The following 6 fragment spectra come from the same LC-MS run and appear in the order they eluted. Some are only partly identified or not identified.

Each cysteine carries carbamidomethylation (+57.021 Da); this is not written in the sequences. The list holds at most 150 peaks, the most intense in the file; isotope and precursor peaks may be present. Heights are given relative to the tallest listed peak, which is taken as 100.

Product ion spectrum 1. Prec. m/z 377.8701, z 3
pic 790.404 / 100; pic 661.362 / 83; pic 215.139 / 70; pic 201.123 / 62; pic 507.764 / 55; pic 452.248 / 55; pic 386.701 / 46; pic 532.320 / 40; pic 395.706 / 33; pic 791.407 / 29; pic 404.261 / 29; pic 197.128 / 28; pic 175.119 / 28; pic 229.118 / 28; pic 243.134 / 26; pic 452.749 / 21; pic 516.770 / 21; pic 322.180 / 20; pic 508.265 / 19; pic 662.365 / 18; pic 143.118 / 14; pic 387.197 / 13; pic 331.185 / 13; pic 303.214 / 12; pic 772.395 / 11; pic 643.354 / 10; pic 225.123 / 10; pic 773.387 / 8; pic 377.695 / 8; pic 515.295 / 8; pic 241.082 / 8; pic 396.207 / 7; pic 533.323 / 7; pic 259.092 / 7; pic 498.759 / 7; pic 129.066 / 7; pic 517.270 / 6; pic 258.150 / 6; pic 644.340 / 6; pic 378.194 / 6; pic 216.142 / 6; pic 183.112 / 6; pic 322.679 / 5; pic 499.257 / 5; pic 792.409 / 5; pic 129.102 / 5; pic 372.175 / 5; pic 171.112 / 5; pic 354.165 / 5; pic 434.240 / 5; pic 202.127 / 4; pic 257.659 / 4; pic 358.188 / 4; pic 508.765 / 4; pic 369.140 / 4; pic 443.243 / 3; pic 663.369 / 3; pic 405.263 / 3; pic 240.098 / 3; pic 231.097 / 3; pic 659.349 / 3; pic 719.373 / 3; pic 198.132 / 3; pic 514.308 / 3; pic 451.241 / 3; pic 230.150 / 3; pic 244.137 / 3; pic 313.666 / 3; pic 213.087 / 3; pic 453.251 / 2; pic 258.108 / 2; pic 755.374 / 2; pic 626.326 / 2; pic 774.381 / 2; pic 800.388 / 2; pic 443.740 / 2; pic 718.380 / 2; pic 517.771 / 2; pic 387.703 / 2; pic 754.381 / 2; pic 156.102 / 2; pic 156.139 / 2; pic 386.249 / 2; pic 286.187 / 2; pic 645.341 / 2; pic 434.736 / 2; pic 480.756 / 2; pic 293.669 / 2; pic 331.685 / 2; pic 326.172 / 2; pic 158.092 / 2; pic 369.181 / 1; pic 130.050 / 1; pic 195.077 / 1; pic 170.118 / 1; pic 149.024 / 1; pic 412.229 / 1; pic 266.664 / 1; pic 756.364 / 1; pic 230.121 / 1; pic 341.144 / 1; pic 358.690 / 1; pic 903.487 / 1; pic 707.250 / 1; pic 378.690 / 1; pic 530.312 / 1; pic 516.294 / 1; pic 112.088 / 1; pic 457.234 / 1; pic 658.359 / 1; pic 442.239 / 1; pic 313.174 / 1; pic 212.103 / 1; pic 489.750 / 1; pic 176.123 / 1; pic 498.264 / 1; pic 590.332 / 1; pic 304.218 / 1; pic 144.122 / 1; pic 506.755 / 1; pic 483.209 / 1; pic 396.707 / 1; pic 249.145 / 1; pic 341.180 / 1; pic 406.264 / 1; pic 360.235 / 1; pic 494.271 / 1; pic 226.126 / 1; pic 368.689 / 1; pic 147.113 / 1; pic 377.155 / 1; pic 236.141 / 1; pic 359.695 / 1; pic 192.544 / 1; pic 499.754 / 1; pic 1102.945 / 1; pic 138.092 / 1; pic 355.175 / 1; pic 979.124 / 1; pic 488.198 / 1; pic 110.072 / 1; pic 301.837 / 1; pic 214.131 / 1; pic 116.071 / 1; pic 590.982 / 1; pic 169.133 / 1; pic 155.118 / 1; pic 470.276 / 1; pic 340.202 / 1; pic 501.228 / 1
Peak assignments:
175.119  y1 +R
303.214  y2 +K
404.261  y3 +T
532.320  y4 +Q
266.664  y4^2
661.362  y5 +E
331.185  y5^2
790.404  y6 +E
395.706  y6^2
903.487  y7 +I
452.248  y7^2
301.837  y7^3
516.770  y8^2 +E
229.118  b2 +VE
158.092  y1-NH3
286.187  y2-NH3
386.249  y3-H2O
514.308  y4-H2O
515.295  y4-NH3
257.659  y4-H2O^2
258.150  y4-NH3^2
643.354  y5-H2O
644.340  y5-NH3
322.180  y5-H2O^2
772.395  y6-H2O
386.701  y6-H2O^2
387.197  y6-NH3^2
443.243  y7-H2O^2
507.764  y8-H2O^2
201.123  a2
215.139  int EI-CO
225.123  int EI-H2O
230.150  int TK
231.097  int EE-CO
240.098  int EQ-H2O
241.082  int EE-H2O
243.134  int EI
258.108  int EQ
259.092  int EE
354.165  int EIE-H2O
372.175  int EIE
488.198  int EEQT
112.088  R-NH3 immonium
176.123  y1 isotope
202.127  a2 isotope
216.142  int EI-CO isotope
226.126  int EI-H2O isotope
230.121  b2 isotope
244.137  int EI isotope
304.218  y2 isotope
322.679  y5-H2O^2 isotope
331.685  y5^2 isotope
396.207  y6^2 isotope
396.707  y6^2 2nd isotope
405.263  y3 isotope
406.264  y3 2nd isotope
443.740  y7-H2O^2 isotope
452.749  y7^2 isotope
453.251  y7^2 2nd isotope
508.265  y8-H2O^2 isotope
508.765  y8-H2O^2 2nd isotope
516.294  y4-NH3 isotope
517.270  y8^2 isotope
517.771  y8^2 2nd isotope
533.323  y4 isotope
645.341  y5-NH3 isotope
662.365  y5 isotope
663.369  y5 2nd isotope
791.407  y6 isotope
792.409  y6 2nd isotope
Shortlist: {"VEIEEQTKR": 0.99}
Taxon: Homo sapiens | Order not shown by the fragments: none

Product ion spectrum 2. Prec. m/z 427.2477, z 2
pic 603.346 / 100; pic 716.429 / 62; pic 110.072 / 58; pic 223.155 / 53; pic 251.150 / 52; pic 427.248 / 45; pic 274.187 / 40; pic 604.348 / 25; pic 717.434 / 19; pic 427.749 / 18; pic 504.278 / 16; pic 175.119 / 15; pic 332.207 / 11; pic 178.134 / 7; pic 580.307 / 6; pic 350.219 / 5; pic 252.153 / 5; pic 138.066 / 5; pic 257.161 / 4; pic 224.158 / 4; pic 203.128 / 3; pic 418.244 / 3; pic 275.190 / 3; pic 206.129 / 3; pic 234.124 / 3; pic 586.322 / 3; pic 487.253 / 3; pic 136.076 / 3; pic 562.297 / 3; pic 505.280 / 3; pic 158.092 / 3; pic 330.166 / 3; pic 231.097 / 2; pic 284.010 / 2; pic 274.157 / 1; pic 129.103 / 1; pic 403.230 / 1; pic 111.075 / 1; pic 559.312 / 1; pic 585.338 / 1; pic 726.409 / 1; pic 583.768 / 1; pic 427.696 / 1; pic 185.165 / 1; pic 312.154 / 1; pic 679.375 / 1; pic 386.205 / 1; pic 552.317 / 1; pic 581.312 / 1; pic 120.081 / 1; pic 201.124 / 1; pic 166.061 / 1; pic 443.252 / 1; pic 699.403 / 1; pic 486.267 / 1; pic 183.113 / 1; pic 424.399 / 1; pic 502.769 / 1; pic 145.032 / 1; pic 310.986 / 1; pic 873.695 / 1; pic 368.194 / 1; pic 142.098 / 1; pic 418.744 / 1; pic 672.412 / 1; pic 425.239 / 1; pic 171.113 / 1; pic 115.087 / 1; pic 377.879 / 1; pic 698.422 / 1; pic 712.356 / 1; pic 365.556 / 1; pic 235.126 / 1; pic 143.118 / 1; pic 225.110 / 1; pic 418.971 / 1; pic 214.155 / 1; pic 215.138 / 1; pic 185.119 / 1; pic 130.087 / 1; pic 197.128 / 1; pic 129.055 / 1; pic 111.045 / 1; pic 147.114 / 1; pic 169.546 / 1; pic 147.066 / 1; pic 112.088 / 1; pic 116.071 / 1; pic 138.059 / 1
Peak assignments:
175.119  y1 +R
274.187  y2 +V
403.230  y3 +E
504.278  y4 +T
603.346  y5 +V
716.429  y6 +L
251.150  b2 +HL
350.219  b3 +V
580.307  b5 +TE
679.375  b6 +V
158.092  y1-NH3
257.161  y2-NH3
386.205  y3-NH3
486.267  y4-H2O
487.253  y4-NH3
585.338  y5-H2O
586.322  y5-NH3
698.422  y6-H2O
699.403  y6-NH3
332.207  b3-H2O
562.297  b5-H2O
223.155  a2
552.317  a5
418.244  precursor-H2O^2
427.248  precursor^2
183.113  int VT-H2O
201.124  int VT
231.097  int TE
312.154  int VTE-H2O
330.166  int VTE
443.252  int LVTE
110.072  H immonium
112.088  R-NH3 immonium
111.075  H immonium isotope
224.158  a2 isotope
252.153  b2 isotope
275.190  y2 isotope
418.744  precursor-H2O^2 isotope
427.749  precursor^2 isotope
505.280  y4 isotope
581.312  b5 isotope
604.348  y5 isotope
717.434  y6 isotope
Shortlist: {"HLVTEVR": 0.99}
Taxon: Homo sapiens | Order not shown by the fragments: none

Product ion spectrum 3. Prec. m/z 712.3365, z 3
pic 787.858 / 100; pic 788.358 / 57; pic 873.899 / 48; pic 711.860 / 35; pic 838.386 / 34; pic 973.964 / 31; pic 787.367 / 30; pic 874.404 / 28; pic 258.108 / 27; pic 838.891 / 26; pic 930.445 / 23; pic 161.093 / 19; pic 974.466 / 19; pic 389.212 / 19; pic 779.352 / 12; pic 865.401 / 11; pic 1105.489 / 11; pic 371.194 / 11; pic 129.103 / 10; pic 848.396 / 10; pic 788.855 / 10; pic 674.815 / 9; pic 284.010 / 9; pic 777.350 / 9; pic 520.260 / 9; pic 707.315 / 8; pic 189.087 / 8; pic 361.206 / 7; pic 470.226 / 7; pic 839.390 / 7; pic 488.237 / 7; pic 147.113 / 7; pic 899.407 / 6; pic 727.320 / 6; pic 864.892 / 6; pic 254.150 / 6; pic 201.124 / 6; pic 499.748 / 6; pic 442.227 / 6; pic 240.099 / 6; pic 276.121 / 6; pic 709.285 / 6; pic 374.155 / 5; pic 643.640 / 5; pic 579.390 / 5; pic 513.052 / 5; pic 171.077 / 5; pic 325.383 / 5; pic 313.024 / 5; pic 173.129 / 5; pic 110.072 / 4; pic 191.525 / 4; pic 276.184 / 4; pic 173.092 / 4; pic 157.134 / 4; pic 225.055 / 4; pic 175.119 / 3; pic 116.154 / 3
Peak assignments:
147.113  y1 +K
389.212  y3 +NQ
520.260  y4 +M
777.350  y6 +Q[Deamidated]Q
848.396  y7 +A
1105.489  y9 +EQ
674.815  y11^2 +DK
787.858  y13^2 +PE
838.386  y14^2 +T
930.445  y16^2 +LA
973.964  y17^2 +S
189.087  b2 +TS
276.121  b3 +S
873.899  b16^2
129.103  y1-H2O
779.352  y13-NH3^2
865.401  y15-NH3^2
171.077  b2-H2O
258.108  b3-H2O
371.194  b4-H2O
442.227  b5-H2O
864.892  b16-H2O^2
161.093  a2
173.092  int AT
173.129  int SL-CO
201.124  int SL
470.226  int PEDK
788.358  y13^2 isotope
788.855  y13^2 2nd isotope
838.891  y14^2 isotope
839.390  y14^2 2nd isotope
874.404  b16^2 isotope
974.466  y17^2 isotope
Shortlist: {"TSSLATPEDKEQAQ[Deamidated]QMNQK": 0.55, "TSSLATPEDKEQAQQ[Deamidated]MNQK": 0.40}
Taxon: Homo sapiens

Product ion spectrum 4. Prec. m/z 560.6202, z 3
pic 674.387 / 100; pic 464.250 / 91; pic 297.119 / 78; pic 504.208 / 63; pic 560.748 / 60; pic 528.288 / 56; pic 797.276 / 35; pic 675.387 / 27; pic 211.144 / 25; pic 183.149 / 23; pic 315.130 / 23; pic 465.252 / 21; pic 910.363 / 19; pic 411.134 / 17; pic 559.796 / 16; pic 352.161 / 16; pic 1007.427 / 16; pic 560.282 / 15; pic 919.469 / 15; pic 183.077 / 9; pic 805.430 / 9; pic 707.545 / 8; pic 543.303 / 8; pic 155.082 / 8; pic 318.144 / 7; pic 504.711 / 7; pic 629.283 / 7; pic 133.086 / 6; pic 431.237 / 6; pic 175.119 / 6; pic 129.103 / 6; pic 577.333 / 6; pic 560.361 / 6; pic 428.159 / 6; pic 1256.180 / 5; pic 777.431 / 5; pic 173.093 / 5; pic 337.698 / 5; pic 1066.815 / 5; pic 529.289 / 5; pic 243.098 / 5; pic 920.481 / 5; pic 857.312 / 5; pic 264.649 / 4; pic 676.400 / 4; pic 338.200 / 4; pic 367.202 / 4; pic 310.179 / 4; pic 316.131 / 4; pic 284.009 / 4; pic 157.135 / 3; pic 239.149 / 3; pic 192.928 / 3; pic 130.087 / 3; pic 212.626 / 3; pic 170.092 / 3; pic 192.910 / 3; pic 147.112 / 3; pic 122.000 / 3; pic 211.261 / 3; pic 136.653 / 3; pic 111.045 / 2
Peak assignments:
147.112  y1 +K
310.179  y2 +Y
367.202  y3 +G
464.250  y4 +P
577.333  y5 +L
674.387  y6 +P
337.698  y6^2
805.430  y7 +M
919.469  y8 +N
129.103  y1-H2O
130.087  y1-NH3
297.119  int EAN-H2O
315.130  int EAN
318.144  int PGY
316.131  int EAN isotope
338.200  y6^2 isotope
465.252  y4 isotope
675.387  y6 isotope
Shortlist: {"[Carbamyl]-ELFKEANMPLPGYK": 0.99}
Taxon: Homo sapiens | Order not shown by the fragments: E1-A6

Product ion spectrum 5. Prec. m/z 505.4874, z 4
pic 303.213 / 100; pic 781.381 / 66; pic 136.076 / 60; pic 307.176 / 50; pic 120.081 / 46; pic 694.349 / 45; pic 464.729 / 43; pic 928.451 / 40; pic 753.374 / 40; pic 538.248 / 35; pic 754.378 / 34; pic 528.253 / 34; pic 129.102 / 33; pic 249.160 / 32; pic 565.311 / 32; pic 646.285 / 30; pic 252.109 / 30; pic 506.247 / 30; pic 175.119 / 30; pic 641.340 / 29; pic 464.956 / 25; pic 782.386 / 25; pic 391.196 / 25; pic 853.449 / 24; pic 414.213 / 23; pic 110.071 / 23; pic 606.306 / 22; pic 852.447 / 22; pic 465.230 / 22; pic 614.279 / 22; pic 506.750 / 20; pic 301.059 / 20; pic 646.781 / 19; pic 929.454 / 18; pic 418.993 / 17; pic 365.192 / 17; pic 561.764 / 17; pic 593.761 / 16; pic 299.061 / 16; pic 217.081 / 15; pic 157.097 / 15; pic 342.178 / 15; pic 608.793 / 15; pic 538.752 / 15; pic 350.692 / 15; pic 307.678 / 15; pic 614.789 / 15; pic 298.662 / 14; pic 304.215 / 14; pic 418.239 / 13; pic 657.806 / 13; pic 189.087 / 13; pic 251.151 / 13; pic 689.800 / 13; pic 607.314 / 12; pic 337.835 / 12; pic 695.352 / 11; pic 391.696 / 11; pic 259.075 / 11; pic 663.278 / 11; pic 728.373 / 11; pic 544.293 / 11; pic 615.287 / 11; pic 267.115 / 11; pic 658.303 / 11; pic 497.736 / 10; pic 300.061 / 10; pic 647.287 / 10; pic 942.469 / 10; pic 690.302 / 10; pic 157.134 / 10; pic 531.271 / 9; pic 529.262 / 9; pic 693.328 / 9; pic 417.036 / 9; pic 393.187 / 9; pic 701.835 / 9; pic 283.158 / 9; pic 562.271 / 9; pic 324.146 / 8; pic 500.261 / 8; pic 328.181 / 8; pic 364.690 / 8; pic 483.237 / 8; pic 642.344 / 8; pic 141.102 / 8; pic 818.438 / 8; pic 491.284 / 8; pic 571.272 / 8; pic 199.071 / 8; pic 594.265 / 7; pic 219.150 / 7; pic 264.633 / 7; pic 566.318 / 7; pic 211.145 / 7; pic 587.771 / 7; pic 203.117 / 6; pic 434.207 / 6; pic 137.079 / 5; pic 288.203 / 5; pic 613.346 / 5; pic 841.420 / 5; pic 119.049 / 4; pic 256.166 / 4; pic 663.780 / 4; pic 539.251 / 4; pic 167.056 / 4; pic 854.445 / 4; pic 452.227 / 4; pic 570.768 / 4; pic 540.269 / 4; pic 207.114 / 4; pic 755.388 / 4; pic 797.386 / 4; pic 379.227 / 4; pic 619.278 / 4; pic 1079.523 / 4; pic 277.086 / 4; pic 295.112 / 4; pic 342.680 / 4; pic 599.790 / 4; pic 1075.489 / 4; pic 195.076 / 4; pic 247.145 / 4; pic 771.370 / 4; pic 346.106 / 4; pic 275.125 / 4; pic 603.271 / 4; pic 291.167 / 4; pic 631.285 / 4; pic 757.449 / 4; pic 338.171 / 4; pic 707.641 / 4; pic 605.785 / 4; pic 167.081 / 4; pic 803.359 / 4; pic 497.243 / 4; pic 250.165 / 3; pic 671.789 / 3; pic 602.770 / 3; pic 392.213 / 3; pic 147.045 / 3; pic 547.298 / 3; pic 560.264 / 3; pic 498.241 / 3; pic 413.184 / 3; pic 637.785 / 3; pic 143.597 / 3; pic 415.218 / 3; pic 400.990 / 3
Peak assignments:
175.119  y1 +R
303.213  y2 +K
418.239  y3 +D
565.311  y4 +F
283.158  y4^2
694.349  y5 +E
781.381  y6 +S
391.196  y6^2
928.451  y7 +F
464.729  y7^2
1075.489  y8 +M[Oxidation]
538.248  y8^2
602.770  y9^2 +E
646.285  y10^2 +S
689.800  y11^2 +S
803.359  y13^2 +NL
414.213  b3 +YIH
528.253  b4 +N
264.633  b4^2
641.340  b5 +L
728.373  b6 +S
364.690  b6^2
143.597  y2-NH3^2
547.298  y4-H2O
506.247  y8-CH4SO^2
570.768  y9-CH4SO^2
593.761  y9-H2O^2
771.370  y13-CH4SO^2
797.386  b7-H2O
249.160  a2
500.261  a4
613.346  a5
189.087  int SE-CO
199.071  int SE-H2O
217.081  int SE
251.151  int IH
252.109  int HN
259.075  int EM[Oxidation]-H2O
267.115  int M[Oxidation]F-CO
277.086  int EM[Oxidation]
295.112  int M[Oxidation]F
365.192  int IHN
452.227  int HNLS
110.071  H immonium
120.081  F immonium
136.076  Y immonium
137.079  Y immonium isotope
250.165  a2 isotope
304.215  y2 isotope
391.696  y6^2 isotope
415.218  b3 isotope
465.230  y7^2 isotope
506.750  y8-CH4SO^2 isotope
538.752  y8^2 isotope
539.251  y8^2 2nd isotope
566.318  y4 isotope
594.265  y9-H2O^2 isotope
603.271  y9^2 isotope
642.344  b5 isotope
646.781  y10^2 isotope
647.287  y10^2 2nd isotope
690.302  y11^2 isotope
695.352  y5 isotope
782.386  y6 isotope
929.454  y7 isotope
Shortlist: {"YIHNLSSEM[Oxidation]FSEFDKR": 0.99}
Taxon: Homo sapiens | Order not shown by the fragments: Y1-H3

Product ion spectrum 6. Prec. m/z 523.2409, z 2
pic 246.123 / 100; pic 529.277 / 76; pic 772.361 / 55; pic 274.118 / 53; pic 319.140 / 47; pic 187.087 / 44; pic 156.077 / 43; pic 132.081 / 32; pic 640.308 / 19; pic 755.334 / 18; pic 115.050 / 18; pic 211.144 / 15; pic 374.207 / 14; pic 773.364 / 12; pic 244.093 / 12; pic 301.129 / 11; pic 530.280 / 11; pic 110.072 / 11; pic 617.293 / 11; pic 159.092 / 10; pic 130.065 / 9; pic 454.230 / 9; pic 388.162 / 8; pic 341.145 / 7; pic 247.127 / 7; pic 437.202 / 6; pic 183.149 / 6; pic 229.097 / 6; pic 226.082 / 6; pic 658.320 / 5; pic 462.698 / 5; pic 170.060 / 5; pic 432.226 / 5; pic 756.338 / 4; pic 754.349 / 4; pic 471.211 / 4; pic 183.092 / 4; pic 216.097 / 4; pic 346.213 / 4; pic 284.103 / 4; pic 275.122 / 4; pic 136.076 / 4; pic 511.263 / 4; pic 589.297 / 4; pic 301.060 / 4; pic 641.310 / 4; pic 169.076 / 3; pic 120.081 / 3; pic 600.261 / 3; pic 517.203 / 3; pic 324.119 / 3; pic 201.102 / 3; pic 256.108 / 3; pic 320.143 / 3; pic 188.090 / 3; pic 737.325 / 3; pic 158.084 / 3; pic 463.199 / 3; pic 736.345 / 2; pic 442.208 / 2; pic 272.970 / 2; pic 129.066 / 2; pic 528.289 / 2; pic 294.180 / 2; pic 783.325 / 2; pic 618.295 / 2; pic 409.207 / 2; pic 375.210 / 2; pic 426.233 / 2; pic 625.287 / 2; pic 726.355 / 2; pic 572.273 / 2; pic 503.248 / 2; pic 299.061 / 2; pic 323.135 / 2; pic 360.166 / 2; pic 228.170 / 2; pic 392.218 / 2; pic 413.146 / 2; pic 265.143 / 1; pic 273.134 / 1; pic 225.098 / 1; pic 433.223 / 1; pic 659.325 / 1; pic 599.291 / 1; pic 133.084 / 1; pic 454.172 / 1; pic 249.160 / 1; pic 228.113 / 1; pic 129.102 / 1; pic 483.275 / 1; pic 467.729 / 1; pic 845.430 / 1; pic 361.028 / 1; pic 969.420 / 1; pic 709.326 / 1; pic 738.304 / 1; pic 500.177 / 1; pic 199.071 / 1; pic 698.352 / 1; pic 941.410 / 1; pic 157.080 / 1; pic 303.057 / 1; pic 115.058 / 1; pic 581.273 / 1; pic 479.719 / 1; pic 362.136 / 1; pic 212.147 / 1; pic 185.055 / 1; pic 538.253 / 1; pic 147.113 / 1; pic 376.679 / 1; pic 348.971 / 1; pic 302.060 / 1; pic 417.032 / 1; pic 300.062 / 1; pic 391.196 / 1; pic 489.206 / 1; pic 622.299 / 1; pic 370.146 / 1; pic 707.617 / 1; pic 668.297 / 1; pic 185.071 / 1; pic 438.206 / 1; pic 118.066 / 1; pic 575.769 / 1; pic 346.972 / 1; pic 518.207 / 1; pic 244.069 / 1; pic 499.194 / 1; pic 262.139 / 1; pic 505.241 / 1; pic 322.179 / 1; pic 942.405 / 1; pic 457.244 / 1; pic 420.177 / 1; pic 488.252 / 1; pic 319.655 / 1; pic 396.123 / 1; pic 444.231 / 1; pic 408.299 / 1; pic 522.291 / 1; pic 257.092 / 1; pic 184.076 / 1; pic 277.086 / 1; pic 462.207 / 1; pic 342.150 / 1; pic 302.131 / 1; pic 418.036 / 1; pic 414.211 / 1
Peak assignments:
156.077  y1 +H
319.140  y2 +Y
432.226  y3 +L
529.277  y4 +P
265.143  y4^2
658.320  y5 +E
772.361  y6 +N
274.118  b2 +SW
388.162  b3 +N
517.203  b4 +E
301.129  y2-H2O
414.211  y3-H2O
511.263  y4-H2O
640.308  y5-H2O
754.349  y6-H2O
755.334  y6-NH3
941.410  y7-NH3
471.211  y7-NH3^2
256.108  b2-H2O
499.194  b4-H2O
500.177  b4-NH3
709.326  b6-H2O
246.123  a2
360.166  a3
489.206  a4
183.149  int PL-CO
211.144  int PL
216.097  int NE-CO
226.082  int NE-H2O
244.093  int NE
323.135  int NEP-H2O
341.145  int NEP
374.207  int PLY
454.230  int NEPL
503.248  int EPLY
110.072  H immonium
136.076  Y immonium
159.092  W immonium
157.080  y1 isotope
212.147  int PL isotope
247.127  a2 isotope
275.122  b2 isotope
302.131  y2-H2O isotope
320.143  y2 isotope
342.150  int NEP isotope
375.210  int PLY isotope
518.207  b4 isotope
530.280  y4 isotope
641.310  y5-H2O isotope
659.325  y5 isotope
756.338  y6-NH3 isotope
773.364  y6 isotope
942.405  y7-NH3 isotope
Shortlist: {"SWNEPLYH": 0.99}
Taxon: Homo sapiens | Order not shown by the fragments: S1-W2

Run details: The sample analysed here came from Homo sapiens. Peptide fragmentation: HCD.